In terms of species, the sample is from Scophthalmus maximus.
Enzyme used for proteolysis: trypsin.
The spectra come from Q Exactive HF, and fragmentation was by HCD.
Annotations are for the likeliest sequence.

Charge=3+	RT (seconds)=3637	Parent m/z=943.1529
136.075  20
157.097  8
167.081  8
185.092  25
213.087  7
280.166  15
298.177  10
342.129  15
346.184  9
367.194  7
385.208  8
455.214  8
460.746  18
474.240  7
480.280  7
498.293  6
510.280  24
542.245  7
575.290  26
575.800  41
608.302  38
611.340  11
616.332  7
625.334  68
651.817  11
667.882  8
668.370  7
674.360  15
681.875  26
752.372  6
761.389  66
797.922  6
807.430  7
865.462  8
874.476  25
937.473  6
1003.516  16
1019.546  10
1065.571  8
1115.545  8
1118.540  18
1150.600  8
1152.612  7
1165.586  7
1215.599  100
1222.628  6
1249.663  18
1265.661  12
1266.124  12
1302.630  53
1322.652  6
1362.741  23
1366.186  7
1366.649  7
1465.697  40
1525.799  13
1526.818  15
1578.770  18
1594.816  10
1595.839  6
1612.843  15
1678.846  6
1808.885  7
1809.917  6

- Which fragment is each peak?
  346.184: y3
474.240: y4
575.290: y5
674.360: y6
761.389: y7
874.476: y8
1003.516: y9
1118.540: y10
1215.599: y11
608.302: y11²⁺
1302.630: y12
651.817: y12²⁺
1465.697: y13
1578.770: y14
1808.885: y16
1165.586: y21²⁺
185.092: b2
298.177: b3
385.208: b4
498.293: b5
460.746: b9²⁺
1019.546: b10
510.280: b10²⁺
1150.600: b11
575.800: b11²⁺
1249.663: b12
625.334: b12²⁺
1362.741: b13
681.875: b13²⁺
1525.799: b14
1612.843: b15
167.081: b2-H2O
280.166: b3-H2O
367.194: b4-H2O
480.280: b5-H2O
616.332: b12-H2O²⁺
1594.816: b15-H2O
797.922: b15-H2O²⁺
157.097: a2
937.473: p-NH3³⁺
213.087: internal PD
342.129: internal PDE
455.214: internal PDEI
542.245: internal PDEIS
136.075: Y immonium

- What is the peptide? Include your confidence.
  PSISLTSPHVMVIYSPDEISVTQGNR (high)